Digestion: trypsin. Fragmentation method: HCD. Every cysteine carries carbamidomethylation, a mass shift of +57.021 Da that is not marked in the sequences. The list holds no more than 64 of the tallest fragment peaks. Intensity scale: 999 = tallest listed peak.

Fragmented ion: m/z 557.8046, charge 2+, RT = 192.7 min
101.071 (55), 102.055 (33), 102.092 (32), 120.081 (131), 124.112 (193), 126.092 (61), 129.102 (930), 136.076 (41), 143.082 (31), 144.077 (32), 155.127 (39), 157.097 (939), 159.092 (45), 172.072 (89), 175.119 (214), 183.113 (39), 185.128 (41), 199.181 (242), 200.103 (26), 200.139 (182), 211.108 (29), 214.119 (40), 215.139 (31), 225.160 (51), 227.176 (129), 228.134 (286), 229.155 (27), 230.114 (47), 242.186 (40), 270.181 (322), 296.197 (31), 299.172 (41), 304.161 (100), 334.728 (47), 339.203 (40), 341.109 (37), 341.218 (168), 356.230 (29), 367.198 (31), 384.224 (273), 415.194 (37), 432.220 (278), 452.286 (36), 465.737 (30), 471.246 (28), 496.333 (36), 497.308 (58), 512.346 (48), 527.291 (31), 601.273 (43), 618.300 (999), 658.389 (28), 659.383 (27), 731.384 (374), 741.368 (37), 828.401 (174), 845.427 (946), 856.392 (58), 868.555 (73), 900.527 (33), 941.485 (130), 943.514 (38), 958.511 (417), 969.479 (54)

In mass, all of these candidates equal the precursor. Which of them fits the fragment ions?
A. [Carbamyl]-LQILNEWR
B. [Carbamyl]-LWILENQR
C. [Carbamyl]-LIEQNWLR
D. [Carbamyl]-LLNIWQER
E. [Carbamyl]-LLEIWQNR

Option D: [Carbamyl]-LLNIWQER. Match counts for b and y ions: 3 for A, 3 for B, 6 for C, 11 for D and 5 for E.

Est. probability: 99%
Matched peaks:
175.119	y1+
304.161	y2+
432.220	y3+
618.300	y4+
731.384	y5+
845.427	y6+
958.511	y7+
157.097	b1+
270.181	b2+
384.224	b3+
497.308	b4+
415.194	y3-NH3+
601.273	y4-NH3+
828.401	y6-NH3+
941.485	y7-NH3+
471.246	y7-NH3++
367.198	b3-NH3+
129.102	a1+
242.186	a2+
356.230	a3+
200.139	int(LN-CO)
228.134	int(LN)
341.218	int(LNI)
101.071	imm. Q
102.055	imm. E
159.092	imm. W